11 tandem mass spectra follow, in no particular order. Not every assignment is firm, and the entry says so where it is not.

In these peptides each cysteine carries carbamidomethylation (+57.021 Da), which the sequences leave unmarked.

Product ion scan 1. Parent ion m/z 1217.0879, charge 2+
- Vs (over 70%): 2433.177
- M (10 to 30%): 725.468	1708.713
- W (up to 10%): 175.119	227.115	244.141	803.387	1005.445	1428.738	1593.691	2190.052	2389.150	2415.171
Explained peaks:
- y1 +R, 175.119
- y6, 725.468
- y13, 1428.738
- y19, 2190.052
- b2 +SR, 244.141
- b6, 803.387
- b8 +SD, 1005.445
- b14, 1593.691
- b15 +D, 1708.713
- b2-17, 227.115
- parent, 2433.177
First choice: SRPWFESDSETAAEDPLLVQR (very likely, 90%)
Chemical formula: C106H161N29O37 | Matched intensity: 97% | Organism: Streptomyces rimosus | Order not fixed by the main ion series: S1-R2, P3-E6, S7-D8, S9-E14, P16-Q20

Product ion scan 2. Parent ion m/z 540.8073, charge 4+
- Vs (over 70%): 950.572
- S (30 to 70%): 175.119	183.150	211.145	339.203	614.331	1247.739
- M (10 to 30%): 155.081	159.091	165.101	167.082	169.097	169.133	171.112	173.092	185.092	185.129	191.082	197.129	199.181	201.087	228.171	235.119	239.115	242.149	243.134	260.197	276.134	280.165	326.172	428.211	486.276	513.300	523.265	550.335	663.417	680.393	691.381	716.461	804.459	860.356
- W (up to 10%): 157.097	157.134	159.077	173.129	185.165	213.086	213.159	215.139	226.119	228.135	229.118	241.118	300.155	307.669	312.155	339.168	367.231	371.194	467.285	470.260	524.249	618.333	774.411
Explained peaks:
- y2 +LK, 260.197
- y6, 716.461
- y8 +PH, 950.572
- y11 +PSL, 1247.739
- b2 +FQ, 276.134
- b4 +PI, 486.276
- b5 +Q, 614.331
- y12-17^2, 680.393
- int VAE, 300.155
- int QPI, 339.203
- int PHTIEI, 691.381
First choice: FQPIQVAEPSLPHTIEILK (very likely, 90%)
Chemical formula: C101H162N24O28 | Matched intensity: 30% | Organism: Streptomyces rimosus | Order not fixed by the main ion series: F1-Q2, P3-I4, V6-E8, P9-L11, P12-H13, T14-I17, L18-K19

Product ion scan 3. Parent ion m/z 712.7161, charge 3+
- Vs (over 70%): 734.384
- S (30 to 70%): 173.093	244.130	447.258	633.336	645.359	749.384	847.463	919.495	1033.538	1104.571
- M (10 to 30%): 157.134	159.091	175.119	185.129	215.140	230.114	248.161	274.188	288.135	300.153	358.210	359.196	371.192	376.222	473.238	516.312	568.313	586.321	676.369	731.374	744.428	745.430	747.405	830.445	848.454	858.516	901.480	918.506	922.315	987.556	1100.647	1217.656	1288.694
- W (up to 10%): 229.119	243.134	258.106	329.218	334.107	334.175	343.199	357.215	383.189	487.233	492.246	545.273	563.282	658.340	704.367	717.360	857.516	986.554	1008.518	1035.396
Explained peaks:
- y2 +TK, 248.161
- y3 +Q, 376.222
- y4 +A, 447.258
- y5 +W, 633.336
- y6 +T, 734.384
- y7 +I, 847.463
- y8 +A, 918.506
- y9 +D, 1033.538
- y10 +A, 1104.571
- y11 +L, 1217.656
- y12 +A, 1288.694
- b2 +TA, 173.093
- b3 +A, 244.130
- b4 +I, 357.215
- b7 +TGA, 586.321
- b8 +Y, 749.384
- b9 +V, 848.454
- b10 +A, 919.495
- y3-18, 358.210
- y3-17, 359.196
- y6-17, 717.360
- b7-18, 568.313
- b8-18, 731.374
- b9-18, 830.445
- b10-18, 901.480
- a4, 329.218
- int AI-28, 157.134
- int AI, 185.129
- int IT, 215.140
- int QT, 230.114
- int TW, 288.135
- int LAD, 300.153
- int AYV, 334.175
- int AITG, 343.199
- int ALAD, 371.192
- int TWAQ, 487.233
- W immonium, 159.091
First choice: TAAITGAYVALADAITWAQTK (near certain, 99%)
Chemical formula: C97H154N24O30 | Matched intensity: 75% | Organism: Streptomyces rimosus | Order not fixed by the main ion series: T1-A2, T5-A7, T20-K21

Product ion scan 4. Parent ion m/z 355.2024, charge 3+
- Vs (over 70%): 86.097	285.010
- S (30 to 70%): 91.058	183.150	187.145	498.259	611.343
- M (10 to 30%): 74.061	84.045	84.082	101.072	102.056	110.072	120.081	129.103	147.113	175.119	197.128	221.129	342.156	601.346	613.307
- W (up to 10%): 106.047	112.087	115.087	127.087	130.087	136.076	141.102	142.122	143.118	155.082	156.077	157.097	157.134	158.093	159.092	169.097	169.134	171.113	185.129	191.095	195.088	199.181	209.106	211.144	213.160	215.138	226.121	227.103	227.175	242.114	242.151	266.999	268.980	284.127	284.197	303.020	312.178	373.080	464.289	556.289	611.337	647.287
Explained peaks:
- y1 +K, 147.113
- y1^2, 74.061
- y4 +GFL, 464.289
- y5 +H, 601.346
- b2 +TI, 215.138
- y1-18, 129.103
- y1-17, 130.087
- b2-18, 197.128
- a2, 187.145
- int FHG, 342.156
- K-17 immonium, 84.082
- L/I immonium, 86.097
- H immonium, 110.072
- F immonium, 120.081
First choice: TITFHGFLK (very likely, 95%)
Chemical formula: C52H78N12O12 | Matched intensity: 34% | Organism: Streptomyces rimosus | Order not fixed by the main ion series: T1-I2, T3-F4, G6-L8

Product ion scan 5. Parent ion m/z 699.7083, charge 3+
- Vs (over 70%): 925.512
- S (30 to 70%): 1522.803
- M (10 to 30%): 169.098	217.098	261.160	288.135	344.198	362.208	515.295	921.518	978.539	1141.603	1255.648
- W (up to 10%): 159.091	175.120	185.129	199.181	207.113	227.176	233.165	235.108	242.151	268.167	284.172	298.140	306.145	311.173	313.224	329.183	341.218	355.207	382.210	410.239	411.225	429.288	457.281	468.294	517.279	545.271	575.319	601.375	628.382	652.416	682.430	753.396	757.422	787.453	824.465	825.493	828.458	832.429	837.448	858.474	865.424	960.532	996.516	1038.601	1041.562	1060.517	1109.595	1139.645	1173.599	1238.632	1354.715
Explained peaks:
- y2 +HK, 284.172
- y3 +A, 355.207
- y4 +L, 468.294
- y6 +AL, 652.416
- y8 +GD, 824.465
- y9 +P, 921.518
- y10 +G, 978.539
- y11 +Y, 1141.603
- y12 +N, 1255.648
- y13 +V, 1354.715
- y15 +PA, 1522.803
- b2 +FS, 235.108
- b3 +A, 306.145
- b6 +LGV, 575.319
- y10-18, 960.532
- y15-17^2, 753.396
- b2-18, 217.098
- b3-18, 288.135
- a2, 207.113
- int ALG, 242.151
- int VPA, 268.167
- int SALG, 329.183
- int ALGV, 341.218
- int PAVN, 382.210
- int PAVNY, 545.271
First choice: FSALGVPAVNYGPGDALLAHK (near certain, 99%)
Chemical formula: C97H149N25O27 | Matched intensity: 42% | Organism: Streptomyces rimosus | Order not fixed by the main ion series: F1-S2, L4-V6, P7-A8, G14-D15, A16-L17, H20-K21

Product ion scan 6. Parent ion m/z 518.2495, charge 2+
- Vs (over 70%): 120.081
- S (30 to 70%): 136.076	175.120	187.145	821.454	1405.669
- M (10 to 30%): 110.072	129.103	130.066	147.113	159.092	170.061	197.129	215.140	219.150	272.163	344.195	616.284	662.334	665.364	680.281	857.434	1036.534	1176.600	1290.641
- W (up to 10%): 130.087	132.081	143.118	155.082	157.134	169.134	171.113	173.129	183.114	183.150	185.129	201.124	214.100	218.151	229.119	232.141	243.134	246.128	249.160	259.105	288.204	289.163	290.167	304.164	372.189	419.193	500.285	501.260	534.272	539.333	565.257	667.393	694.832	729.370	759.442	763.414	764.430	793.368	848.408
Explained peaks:
- y1 +R, 175.120
- y2 +G, 232.141
- y4 +WM[+15.9949], 565.257
- y5 +D, 680.281
- y6 +L, 793.368
- b2 +EL, 243.134
- y4-64, 501.260
- y5-64, 616.284
- y6-64, 729.370
- a2, 215.140
- W immonium, 159.092
First choice: ELLDWM[+15.9949]GR (very likely, 90%)
Chemical formula: C45H70N12O14S | Matched intensity: 17% | Organism: Streptomyces rimosus | Order not fixed by the main ion series: E1-L2, W5-M6

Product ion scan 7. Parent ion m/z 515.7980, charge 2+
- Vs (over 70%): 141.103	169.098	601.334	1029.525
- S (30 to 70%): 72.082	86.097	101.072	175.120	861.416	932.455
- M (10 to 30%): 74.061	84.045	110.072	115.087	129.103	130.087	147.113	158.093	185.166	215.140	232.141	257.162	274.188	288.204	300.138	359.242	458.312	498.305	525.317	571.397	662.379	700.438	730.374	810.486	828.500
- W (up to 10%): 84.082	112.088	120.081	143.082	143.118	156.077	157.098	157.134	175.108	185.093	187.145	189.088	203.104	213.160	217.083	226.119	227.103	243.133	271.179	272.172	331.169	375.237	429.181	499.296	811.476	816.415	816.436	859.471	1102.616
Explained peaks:
- y1 +R, 175.120
- y2 +L, 288.204
- y3 +A, 359.242
- y4 +V, 458.312
- y5 +L, 571.397
- y6 +E, 700.438
- y7 +Q, 828.500
- b2 +TT, 203.104
- y1-17, 158.093
- y2-17, 271.179
- y7-18, 810.486
- y7-17, 811.476
- b2-18, 185.093
- a1, 74.061
- a2, 175.108
- V immonium, 72.082
- E-18 immonium, 84.045
- L/I immonium, 86.097
- Q immonium, 101.072
- R-17 immonium, 112.088
First choice: TTQELVALR (near certain, 99%)
Chemical formula: C44H79N13O15 | Matched intensity: 33% | Organism: Streptomyces rimosus | Order not fixed by the main ion series: none

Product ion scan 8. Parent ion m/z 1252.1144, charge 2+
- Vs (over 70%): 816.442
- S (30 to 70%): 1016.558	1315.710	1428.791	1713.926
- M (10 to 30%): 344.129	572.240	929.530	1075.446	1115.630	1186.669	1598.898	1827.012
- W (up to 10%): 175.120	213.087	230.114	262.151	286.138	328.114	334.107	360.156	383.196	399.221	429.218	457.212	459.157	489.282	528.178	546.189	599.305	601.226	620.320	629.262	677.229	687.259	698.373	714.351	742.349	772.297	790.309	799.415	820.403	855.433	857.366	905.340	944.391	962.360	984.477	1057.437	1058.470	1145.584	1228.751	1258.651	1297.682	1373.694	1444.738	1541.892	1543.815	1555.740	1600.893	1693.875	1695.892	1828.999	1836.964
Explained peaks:
- y1 +R, 175.120
- y11, 1145.584
- y12 +I, 1258.651
- y13 +D, 1373.694
- y14 +A, 1444.738
- y15 +V, 1543.815
- y14-17^2, 714.351
- b4-18, 383.196
First choice: ELASACSQLVADIEGTIDDAIVGR (likely, 80%); alternatively anything else (long shot, 20%)

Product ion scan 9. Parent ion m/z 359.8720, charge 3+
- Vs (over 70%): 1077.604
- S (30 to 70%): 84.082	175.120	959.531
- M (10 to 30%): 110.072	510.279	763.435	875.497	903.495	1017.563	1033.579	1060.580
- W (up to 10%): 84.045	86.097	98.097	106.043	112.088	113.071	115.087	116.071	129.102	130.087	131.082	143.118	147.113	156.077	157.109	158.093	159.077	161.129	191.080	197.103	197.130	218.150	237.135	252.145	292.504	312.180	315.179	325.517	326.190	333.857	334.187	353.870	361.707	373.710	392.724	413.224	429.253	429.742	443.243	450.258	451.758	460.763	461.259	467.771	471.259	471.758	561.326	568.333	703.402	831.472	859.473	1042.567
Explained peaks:
- y1 +R, 175.120
- y2 +H, 312.180
- y3 +T, 413.224
- y4 +P, 510.279
- y6 +PR, 763.435
- y8^3 +GR, 326.190
- b2 +TG, 159.077
- b3 +R, 315.179
- b3^2, 158.093
- b5 +PR, 568.333
- b8 +PTH, 903.495
- y1-18, 157.109
- y6-17^2, 373.710
- y7-17^2, 451.758
- y8-17, 959.531
- b8-18^2, 443.243
- a2, 131.082
- a8, 875.497
- parent-18^3, 353.870
- parent, 1077.604
- H immonium, 110.072
- R-17 immonium, 112.088
First choice: TGRPRPTHR (near certain, 99%)
Chemical formula: C44H76N20O12 | Matched intensity: 61% | Organism: Streptomyces rimosus | Order not fixed by the main ion series: P4-R5

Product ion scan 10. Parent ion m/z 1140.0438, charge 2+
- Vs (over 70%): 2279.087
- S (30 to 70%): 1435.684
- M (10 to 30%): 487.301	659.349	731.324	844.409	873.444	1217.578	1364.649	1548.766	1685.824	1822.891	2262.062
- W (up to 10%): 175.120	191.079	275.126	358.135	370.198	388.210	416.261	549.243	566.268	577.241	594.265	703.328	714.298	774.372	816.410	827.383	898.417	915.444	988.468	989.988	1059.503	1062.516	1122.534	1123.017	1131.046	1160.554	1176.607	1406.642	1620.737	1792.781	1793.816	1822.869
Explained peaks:
- y1 +R, 175.120
- y4 +GAI, 416.261
- y5 +A, 487.301
- y7 +GD, 659.349
- y8 +D, 774.372
- y9 +V, 873.444
- y10 +D, 988.468
- y11 +A, 1059.503
- y12 +T, 1160.554
- y13 +G, 1217.578
- y14 +F, 1364.649
- y15 +A, 1435.684
- y16 +I, 1548.766
- y17 +H, 1685.824
- y18 +H, 1822.891
- y20^2 +GV, 989.988
- b4, 358.135
- b6 +VH, 594.265
- b7 +H, 731.324
- b8 +I, 844.409
- b9 +A, 915.444
- b10 +F, 1062.516
- b14, 1406.642
- b16 +VD, 1620.737
- b18 +GD, 1792.781
- b6-17, 577.241
- b7-17, 714.298
- b8-17, 827.383
- b9-17, 898.417
- a6, 566.268
- a7, 703.328
- a8, 816.410
- parent-18^2, 1131.046
- parent, 2279.087
- int HH, 275.126
- int HHI, 388.210
First choice: NGEGVHHIAFGTADVDGDAGAIR (near certain, 99%)
Chemical formula: C96H147N31O34 | Matched intensity: 90% | Organism: Streptomyces rimosus | Order not fixed by the main ion series: N1-E3, G17-D18, G20-I22

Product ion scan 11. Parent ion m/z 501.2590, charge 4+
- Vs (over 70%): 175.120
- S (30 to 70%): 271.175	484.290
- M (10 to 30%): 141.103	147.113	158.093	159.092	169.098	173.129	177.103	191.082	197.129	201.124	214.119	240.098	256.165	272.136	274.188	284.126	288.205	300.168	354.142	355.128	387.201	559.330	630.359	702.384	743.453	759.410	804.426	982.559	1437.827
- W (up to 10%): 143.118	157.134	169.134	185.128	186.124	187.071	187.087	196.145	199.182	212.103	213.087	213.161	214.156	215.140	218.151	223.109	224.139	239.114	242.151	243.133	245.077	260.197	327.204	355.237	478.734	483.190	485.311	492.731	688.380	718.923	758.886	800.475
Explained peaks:
- y1 +R, 175.120
- y5, 559.330
- y6 +A, 630.359
- y7 +L, 743.453
- y14^2, 758.886
- y1-17, 158.093
- b2-18, 187.087
- b7-18, 702.384
- a2, 177.103
- int AAA, 214.119
- int ALAA, 327.204
- int HSE, 354.142
First choice: GFPALPHSEDHALAAALER (very likely, 90%)
Chemical formula: C89H136N26O27 | Matched intensity: 29% | Organism: Streptomyces rimosus | Order not fixed by the main ion series: G1-L5, P6-A12, A15-E18

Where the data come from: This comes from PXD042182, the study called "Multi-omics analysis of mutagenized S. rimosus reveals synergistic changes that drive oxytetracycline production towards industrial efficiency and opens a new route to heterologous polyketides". Source organism: Streptomyces rimosus subsp. rimosus. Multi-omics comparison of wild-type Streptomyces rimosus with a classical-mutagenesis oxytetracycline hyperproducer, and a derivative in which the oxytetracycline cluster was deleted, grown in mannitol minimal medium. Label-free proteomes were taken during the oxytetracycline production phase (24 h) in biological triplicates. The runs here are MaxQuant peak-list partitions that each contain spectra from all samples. The peptides come from proteins digested with trypsin. Spectrometer: Q Exactive HF. Where isotope peaks gave a fragment's charge, it was converted to its singly charged m/z.